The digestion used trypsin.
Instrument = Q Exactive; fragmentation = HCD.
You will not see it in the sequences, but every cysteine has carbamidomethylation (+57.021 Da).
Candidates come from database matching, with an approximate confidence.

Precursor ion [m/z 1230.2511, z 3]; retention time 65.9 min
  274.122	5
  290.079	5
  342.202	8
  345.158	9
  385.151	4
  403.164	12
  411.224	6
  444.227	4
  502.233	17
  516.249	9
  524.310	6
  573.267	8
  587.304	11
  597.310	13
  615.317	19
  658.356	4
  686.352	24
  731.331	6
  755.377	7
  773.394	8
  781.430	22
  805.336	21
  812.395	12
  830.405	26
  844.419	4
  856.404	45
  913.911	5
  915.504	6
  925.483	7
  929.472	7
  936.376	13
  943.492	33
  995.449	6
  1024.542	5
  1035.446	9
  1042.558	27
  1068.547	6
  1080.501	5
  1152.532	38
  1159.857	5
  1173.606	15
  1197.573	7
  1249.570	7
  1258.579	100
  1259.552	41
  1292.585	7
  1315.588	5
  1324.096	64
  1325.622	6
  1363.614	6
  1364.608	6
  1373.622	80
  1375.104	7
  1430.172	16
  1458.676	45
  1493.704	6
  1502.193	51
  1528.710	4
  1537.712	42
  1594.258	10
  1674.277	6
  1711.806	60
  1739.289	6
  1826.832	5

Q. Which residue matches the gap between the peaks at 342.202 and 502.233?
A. Peak-to-peak difference 160.031; matches cysteine (C) with carbamidomethylation, residue mass 160.031.

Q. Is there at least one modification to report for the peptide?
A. No, nothing to report.

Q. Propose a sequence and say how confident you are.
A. VLECLASGIVMPDGSGIYDPCEKEATDAIGHLDR, probability 99%

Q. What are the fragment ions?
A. int. CL 274.122, int. EC 290.079, b3 342.202, int. CLA 345.158, int. LEC-18 385.151, int. LEC 403.164, b4 502.233, int. LECL 516.249, y5 597.310, b5 615.317, a6 658.356, b6 686.352, b7-18 755.377, b7 773.394, y7 781.430, b8-18 812.395, b8 830.405, y15^2 856.404, y16^2 913.911, b9-18 925.483, b9 943.492, y17^2 995.449, b10-18 1024.542, b10 1042.558, y10 1068.547, y19^2 1080.501, y21^2 1152.532, b11 1173.606, y11 1197.573, y23-18^2 1249.570, y23^2 1258.579, y24-17^2 1315.588, y24^2 1324.096, y25-18^2 1364.608, y25^2 1373.622, y26^2 1430.172, y27^2 1458.676, y28^2 1502.193, y29-18^2 1528.710, y29^2 1537.712, y30^2 1594.258, y31^2 1674.277, y15 1711.806, y16 1826.832

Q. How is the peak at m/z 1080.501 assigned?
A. At m/z 1080.501: y19^2, corresponding to the last 19 residues (GIYDPCEKEATDAIGHLDR), charge 2+.

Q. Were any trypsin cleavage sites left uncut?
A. 1, namely after K23.

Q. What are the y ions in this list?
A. y5, y7, y10, y11, y15, y16, y17, y19, y21, y23, y24, y25, y26, y27, y28, y29, y30 and y31.

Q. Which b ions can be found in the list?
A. b3, b4, b5, b6, b7, b8, b9, b10 and b11.